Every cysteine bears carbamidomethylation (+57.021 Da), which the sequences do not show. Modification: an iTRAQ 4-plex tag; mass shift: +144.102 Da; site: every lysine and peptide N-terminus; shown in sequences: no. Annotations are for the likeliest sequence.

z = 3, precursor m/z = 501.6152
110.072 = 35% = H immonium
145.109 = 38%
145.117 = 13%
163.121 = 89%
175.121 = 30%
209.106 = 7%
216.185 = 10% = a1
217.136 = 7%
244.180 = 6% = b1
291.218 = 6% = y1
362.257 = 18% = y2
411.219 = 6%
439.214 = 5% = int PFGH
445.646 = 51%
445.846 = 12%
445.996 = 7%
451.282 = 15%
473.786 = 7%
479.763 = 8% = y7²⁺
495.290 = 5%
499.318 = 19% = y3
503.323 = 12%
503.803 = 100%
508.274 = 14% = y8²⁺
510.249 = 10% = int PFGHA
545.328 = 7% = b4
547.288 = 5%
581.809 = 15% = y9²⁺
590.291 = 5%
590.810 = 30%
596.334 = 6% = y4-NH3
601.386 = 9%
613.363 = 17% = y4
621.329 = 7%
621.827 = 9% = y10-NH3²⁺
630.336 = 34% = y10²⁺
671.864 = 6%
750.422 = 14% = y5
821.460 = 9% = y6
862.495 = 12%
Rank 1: VPFGHAHNHAK (90%)
Formula: C63[13C]6H103N21[15N]2O15; Precursor mass error: +6.1 ppm; Share of listed intensity explained: 34%; From protein: Armadillo repeat-containing protein 6 (ARMC6, Q6NXE6); Protein positions: 257-267; Taxon: Homo sapiens; Measured neutral mass: 1501.824 Da

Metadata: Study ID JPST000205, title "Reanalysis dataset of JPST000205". The sample material stems from Homo sapiens. Sample details: strain: HCT116; material: cells; health: colorectal cancer; itraq mix: metastatic clone (116, 117) vs non-metastatic parent clone (114, 115). Protein cleavage by trypsin. Mass spectrometer: LTQ Orbitrap Velos.